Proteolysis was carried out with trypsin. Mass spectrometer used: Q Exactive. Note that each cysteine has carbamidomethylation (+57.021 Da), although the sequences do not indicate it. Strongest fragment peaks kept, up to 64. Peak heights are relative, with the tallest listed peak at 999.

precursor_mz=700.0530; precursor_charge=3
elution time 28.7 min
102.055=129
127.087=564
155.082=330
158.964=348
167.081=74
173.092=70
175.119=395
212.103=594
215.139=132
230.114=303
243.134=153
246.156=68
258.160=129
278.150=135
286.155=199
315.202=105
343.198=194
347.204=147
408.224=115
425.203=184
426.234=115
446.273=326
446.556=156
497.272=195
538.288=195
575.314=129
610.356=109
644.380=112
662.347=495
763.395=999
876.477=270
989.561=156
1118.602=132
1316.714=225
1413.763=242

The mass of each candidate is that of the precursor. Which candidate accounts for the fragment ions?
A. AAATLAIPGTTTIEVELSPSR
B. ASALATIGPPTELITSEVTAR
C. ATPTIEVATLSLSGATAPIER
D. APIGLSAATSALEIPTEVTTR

The answer is ASALATIGPPTELITSEVTAR, option B.

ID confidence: 99%
Labelled peaks: 175.119 y1; 246.156 y2; 347.204 y3; 446.273 y4; 575.314 y5; 662.347 y6; 763.395 y7; 876.477 y8; 989.561 y9; 1118.602 y10; 1316.714 y12; 1413.763 y13; 230.114 b3; 343.198 b4; 212.103 b3-H2O; 497.272 b6-H2O; 610.356 b7-H2O; 315.202 a4; 127.087 internal-GP-CO; 155.082 internal-GP; 173.092 internal-AT; 215.139 internal-TI; 243.134 internal-EL; 425.203 internal-PPTE; 538.288 internal-PPTEL; 102.055 immonium E